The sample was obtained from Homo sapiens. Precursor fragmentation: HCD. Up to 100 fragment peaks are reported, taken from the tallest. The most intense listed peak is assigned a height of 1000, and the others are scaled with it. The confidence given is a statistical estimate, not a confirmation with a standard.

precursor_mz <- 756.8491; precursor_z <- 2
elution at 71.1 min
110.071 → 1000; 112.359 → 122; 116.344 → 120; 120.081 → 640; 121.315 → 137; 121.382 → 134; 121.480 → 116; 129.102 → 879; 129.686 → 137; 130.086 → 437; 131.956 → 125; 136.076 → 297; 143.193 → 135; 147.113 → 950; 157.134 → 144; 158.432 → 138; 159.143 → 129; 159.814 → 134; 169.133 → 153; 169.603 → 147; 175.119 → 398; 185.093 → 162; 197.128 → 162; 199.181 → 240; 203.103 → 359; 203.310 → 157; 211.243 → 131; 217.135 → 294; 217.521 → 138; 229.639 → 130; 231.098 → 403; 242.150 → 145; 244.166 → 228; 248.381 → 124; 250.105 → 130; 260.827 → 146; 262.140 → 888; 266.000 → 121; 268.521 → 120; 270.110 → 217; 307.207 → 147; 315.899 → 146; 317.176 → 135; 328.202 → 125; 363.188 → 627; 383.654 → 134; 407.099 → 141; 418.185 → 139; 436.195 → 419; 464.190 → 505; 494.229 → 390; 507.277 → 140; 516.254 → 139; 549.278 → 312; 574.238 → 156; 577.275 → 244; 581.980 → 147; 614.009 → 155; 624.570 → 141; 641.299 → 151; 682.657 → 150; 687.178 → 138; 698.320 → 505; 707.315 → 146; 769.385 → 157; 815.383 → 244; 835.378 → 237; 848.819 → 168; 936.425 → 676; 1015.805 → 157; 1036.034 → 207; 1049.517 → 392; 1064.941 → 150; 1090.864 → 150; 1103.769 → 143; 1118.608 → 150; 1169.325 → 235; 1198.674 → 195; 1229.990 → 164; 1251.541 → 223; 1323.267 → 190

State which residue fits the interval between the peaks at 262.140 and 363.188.
The spacing of 101.048 matches threonine (T), whose residue mass is 101.048.

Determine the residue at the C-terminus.
K, that is, lysine.

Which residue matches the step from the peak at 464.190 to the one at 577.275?
The residue mass of leucine or isoleucine (L/I) is 113.084, which matches the gap of 113.085.

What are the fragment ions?
110.071,immonium H
120.081,immonium F
129.102,y1-H2O
130.086,y1-NH3
147.113,y1
185.093,a2
262.140,y2
270.110,b3
363.188,y3
436.195,a5
464.190,b5
494.229,y4
516.254,y9-H2O²⁺
549.278,a6
577.275,b6
641.299,y5
698.320,y6
815.383,b8
835.378,y7
936.425,y8
1049.517,y9

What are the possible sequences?
- PDGGHLTHGFMTDK | 99%

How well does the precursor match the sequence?
The m/z should be 756.8486 in theory, so the error is +0.6 ppm.

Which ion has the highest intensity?
m/z 110.071 is immonium H: the immonium ion of histidine.